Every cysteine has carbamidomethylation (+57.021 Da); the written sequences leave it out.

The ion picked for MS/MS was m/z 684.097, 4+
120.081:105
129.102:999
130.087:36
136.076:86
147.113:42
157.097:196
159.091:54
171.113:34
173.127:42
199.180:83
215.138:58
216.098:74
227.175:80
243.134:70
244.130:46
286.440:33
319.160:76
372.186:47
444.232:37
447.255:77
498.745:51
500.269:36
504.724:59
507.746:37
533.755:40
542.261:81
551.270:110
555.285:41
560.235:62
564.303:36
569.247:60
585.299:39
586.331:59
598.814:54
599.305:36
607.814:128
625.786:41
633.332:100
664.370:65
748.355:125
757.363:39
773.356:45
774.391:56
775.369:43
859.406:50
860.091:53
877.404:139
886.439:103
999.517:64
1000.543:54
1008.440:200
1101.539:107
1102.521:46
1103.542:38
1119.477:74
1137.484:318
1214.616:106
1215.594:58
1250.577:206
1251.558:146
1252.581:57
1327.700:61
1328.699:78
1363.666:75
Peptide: (carb)-ISQLTRMGPTELLIEMEDWKGDK (0.85)
Formula: C118H193N31O39S2 | Calculated mass: 2732.3513 Da | Matched intensity: 60% | Bond coverage: 13 of 22 | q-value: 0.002 | Protein match: Fibrinogen beta chain (FGB, P02675) | Organism: Homo sapiens | Order not shown by the fragments: L4-L12, G21-D22
Fragment matches:
a1	129.102
y1-NH3	130.087
y1	147.113
b1	157.097
immonium W	159.091
int LL-CO	199.180
int LT	215.138
int SQ	216.098
int LL	227.175
int EL	243.134
b2	244.130
y3	319.160
b3	372.186
y4	447.255
y8++	504.724
y9-H2O++	560.235
y9++	569.247
y10++	625.786
y5	633.332
y6	748.355
y7-H2O	859.406
y7	877.404
y8	1008.440
y9-H2O	1119.477
y9	1137.484
y10	1250.577
y11	1363.666

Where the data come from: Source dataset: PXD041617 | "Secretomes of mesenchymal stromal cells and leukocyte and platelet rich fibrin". Organism of origin: Homo sapiens. The sample: material: L-PRF conditioned medium; extract: conditioned medium, 3 kDa ultrafiltration. Enzyme used for proteolysis: trypsin. MS/MS on LTQ Orbitrap Elite, fragmentation by HCD.